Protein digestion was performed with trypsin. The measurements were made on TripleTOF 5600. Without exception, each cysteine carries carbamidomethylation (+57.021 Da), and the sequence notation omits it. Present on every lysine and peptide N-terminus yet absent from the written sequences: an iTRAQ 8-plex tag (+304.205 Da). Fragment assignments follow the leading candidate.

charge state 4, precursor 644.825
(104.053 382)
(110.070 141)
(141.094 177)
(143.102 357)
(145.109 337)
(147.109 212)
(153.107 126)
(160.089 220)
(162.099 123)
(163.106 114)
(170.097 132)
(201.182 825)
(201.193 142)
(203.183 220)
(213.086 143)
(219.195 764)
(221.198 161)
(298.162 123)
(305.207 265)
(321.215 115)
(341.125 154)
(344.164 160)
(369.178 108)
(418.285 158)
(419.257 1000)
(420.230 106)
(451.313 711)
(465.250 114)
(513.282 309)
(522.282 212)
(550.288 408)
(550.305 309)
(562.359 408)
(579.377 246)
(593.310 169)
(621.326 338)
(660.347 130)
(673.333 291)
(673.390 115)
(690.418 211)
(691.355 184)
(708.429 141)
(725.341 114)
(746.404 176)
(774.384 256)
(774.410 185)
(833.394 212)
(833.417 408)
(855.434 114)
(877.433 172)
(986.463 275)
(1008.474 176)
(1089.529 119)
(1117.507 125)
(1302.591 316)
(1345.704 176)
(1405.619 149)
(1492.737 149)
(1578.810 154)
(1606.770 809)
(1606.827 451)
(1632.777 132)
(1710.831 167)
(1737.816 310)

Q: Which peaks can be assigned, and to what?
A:
* 451.31 = y1
* 579.38 = y2
* 708.43 = y3
* 420.23 = y4^2+
* 419.26 = b1
* 550.29 = b2
* 621.33 = b3
* 833.42 = b5
* 1345.70 = b9
* 673.33 = b9^2+
* 1492.74 = b10
* 1606.77 = b11
* 1737.82 = b12
* 562.36 = y2-NH3
* 690.42 = y3-H2O
* 104.05 = imm(M)

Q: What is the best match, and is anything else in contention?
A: NMAPDLRQDFNMMEQK
Assignment confidence: 0.99

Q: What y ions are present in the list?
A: y1, y2, y3 and y4.